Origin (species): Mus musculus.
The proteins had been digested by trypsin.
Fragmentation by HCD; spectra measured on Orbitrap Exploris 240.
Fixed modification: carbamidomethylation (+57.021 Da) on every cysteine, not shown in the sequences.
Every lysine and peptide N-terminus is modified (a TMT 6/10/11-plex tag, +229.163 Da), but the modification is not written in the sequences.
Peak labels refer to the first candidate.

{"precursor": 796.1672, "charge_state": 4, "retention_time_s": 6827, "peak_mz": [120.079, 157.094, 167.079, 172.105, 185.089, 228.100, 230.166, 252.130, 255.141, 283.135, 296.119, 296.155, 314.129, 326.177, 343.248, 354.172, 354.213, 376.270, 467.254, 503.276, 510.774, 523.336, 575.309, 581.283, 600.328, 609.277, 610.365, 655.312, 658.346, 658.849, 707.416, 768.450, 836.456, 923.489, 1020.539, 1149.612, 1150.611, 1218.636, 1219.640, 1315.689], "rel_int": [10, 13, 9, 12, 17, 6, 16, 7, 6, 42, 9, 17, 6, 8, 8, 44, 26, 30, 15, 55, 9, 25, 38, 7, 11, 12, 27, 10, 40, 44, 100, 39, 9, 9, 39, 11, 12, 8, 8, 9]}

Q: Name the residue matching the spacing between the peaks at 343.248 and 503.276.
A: The two peaks differ by 160.028; this matches cysteine (C) with carbamidomethylation, residue mass 160.031.

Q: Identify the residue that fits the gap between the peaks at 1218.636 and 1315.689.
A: Peak-to-peak difference 97.053; matches proline (P), residue mass 97.053.

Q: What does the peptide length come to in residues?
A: A total of 26 residues.

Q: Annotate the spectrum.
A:
  376.270 y1
  523.336 y2
  610.365 y3
  707.416 y4
  354.213 y4^2
  836.456 y5
  923.489 y6
  1020.539 y7
  510.774 y7^2
  1218.636 y9
  1315.689 y10
  658.346 y10^2
  343.248 b1
  503.276 b2
  600.328 b3
  1149.612 b9
  157.094 internal SP-CO
  167.079 internal SP-H2O
  185.089 internal SP
  283.135 internal PGQ
  296.119 internal PSE-H2O
  296.155 internal PPT
  314.129 internal PSE
  354.172 internal PGQA
  467.254 internal PGQAL
  609.277 internal PPTPSE
  120.079 imm. F
  230.166 cleaved tag
  658.849 y10^2 isotope
  1150.611 b9 isotope
  1219.640 y9 isotope

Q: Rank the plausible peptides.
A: LCPPVPGQALMGMVVSPPTPSEPSFK
Assignment confidence: 99%

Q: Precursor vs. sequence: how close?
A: Taking 796.1771 as the calculated m/z, the error equals -12.4 ppm.

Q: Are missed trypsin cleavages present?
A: Zero.

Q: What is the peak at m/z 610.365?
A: m/z 610.365 is identified as y3, representing the last 3 residues (SFK), charge 1+.

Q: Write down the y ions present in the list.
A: y1, y2, y3, y4, y5, y6, y7, y9 and y10.